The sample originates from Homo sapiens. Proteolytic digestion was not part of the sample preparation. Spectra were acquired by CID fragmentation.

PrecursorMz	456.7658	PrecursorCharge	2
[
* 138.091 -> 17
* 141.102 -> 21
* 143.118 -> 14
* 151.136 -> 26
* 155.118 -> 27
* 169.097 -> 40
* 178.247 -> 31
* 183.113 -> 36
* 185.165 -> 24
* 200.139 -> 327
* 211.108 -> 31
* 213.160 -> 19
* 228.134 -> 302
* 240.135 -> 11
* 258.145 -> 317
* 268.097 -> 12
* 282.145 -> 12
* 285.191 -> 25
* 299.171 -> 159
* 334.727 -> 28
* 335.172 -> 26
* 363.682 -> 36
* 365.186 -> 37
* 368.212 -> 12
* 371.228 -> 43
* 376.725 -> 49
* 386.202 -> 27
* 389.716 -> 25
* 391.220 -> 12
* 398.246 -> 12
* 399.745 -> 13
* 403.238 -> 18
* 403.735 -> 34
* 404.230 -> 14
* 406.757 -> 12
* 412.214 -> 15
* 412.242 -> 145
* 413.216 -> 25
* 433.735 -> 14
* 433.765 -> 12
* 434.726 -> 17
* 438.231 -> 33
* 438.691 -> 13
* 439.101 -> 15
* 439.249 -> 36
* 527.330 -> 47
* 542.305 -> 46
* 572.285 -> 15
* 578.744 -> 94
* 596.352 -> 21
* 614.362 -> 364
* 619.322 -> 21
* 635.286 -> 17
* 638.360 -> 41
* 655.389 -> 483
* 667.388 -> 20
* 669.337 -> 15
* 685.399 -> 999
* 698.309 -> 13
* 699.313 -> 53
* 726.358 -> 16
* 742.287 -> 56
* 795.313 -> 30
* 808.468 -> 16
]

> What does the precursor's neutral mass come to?
Neutral mass = 2 × (m/z − 1.00728) = 911.517 Da.

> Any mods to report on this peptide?
Modifications to report: none.

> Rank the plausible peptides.
NLASRIPAA, very strong

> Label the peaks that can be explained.
141.102 -> int PA-CO, 169.097 -> int PA, 200.139 -> a2, 211.108 -> b2-NH3, 228.134 -> b2, 240.135 -> y3-H2O, 258.145 -> y3, 282.145 -> b3-NH3, 299.171 -> b3, 368.212 -> b7-NH3 2+, 371.228 -> y4, 376.725 -> b7 2+, 386.202 -> b4, 399.745 -> y8 2+, 403.238 -> b8-H2O 2+, 412.242 -> b8 2+, 527.330 -> y5, 542.305 -> b5, 596.352 -> y6-H2O, 614.362 -> y6, 638.360 -> b6-NH3, 655.389 -> b6, 667.388 -> y7-H2O, 685.399 -> y7

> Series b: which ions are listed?
b2, b3, b4, b5, b6, b7 and b8.